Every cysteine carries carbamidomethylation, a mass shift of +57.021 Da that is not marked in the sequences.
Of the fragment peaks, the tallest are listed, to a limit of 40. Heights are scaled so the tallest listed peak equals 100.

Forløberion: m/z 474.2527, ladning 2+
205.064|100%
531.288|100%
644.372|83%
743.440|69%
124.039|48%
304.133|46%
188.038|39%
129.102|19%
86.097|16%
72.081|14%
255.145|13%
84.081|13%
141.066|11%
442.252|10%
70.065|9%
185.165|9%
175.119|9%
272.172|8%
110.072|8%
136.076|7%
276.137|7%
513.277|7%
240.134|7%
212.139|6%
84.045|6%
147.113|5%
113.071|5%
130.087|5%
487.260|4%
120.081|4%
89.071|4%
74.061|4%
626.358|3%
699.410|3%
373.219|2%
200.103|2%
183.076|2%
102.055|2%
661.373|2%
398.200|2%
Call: GM[+15.9949]VIGTTPR
Assignment confidence: 0.99
PTMs: oxidation on M2 | Error: +0.3 ppm | Matched intensity: 73% | Cleavages seen: 6 of 8 | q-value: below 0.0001 | Protein: Transcription elongation factor Spt6 (SMACR_06525, A0A8S8ZCZ9) | Organism: Sordaria macrospora | Observed mass: 946.491 Da
Ions assigned: {"70.065": "immonium P", "72.081": "immonium V", "74.061": "immonium T", "86.097": "immonium L/I", "141.066": "b2-CH4SO", "175.119": "y1", "205.064": "b2", "240.134": "b3-CH4SO", "255.145": "y2-NH3", "272.172": "y2", "276.137": "a3", "304.133": "b3", "373.219": "y3", "442.252": "prec-CH4SO^2", "513.277": "y5-H2O", "531.288": "y5", "626.358": "y6-H2O", "644.372": "y6", "743.440": "y7"}

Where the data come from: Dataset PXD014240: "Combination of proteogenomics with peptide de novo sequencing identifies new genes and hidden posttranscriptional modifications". The material is from Sordaria macrospora. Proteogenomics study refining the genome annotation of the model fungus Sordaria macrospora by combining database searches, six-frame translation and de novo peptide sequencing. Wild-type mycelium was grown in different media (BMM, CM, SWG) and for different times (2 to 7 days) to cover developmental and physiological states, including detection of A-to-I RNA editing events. Experimental condition: strain: R19027 (wild type); genotype: wild type; genome: PRJNA391581; material: mycelium; time: 7 days; medium: BMM liquid medium; method: trypsin digestion, pH 8. The protease here was trypsin.